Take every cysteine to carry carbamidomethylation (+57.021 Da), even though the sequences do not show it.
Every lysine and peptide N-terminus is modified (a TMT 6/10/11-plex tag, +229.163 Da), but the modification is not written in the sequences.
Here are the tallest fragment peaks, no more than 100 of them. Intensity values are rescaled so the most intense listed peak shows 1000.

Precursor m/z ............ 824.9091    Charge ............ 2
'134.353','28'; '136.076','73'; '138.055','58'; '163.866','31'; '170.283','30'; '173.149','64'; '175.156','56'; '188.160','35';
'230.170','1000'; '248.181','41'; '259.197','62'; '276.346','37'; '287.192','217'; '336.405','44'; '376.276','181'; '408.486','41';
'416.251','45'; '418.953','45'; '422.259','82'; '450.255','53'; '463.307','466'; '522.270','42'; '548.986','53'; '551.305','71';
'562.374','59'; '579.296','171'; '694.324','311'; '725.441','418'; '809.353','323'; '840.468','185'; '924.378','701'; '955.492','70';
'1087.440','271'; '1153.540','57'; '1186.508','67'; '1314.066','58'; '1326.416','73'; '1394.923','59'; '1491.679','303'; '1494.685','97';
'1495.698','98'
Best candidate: GYEDDDYVSK
Match probability: 99%
Not ruled out: none
Modified residues: only the fixed ones
Monoisotopic mass: 1647.8034 Da
Intensity explained: 77%
Bond coverage: 9 of 9
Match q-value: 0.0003
Protein match: Cyclin-H (CCNH, P51946)
Taxon: Homo sapiens
Neutral mass: 1647.804 Da
Residues the ladder does not order: none
Peaks accounted for: imm(Y) = 136.08, cleaved tag = 230.17, a1 = 259.20, b1 = 287.19, y1 = 376.28, a2 = 422.26, b2 = 450.26, y2 = 463.31, a3 = 551.31, y3 = 562.37, b3 = 579.30, b4 = 694.32, y4 = 725.44, b5 = 809.35, y5 = 840.47, b6 = 924.38, y6 = 955.49, b7 = 1087.44, b8 = 1186.51

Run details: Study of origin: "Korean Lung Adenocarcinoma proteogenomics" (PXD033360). Organism: Homo sapiens. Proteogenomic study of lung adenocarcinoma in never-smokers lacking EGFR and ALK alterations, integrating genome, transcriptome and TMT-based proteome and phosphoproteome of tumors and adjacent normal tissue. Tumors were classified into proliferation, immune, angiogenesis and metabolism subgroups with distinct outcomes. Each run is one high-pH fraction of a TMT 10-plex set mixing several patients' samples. Digested with trypsin. Spectra were acquired by HCD fragmentation; the instrument was Q Exactive.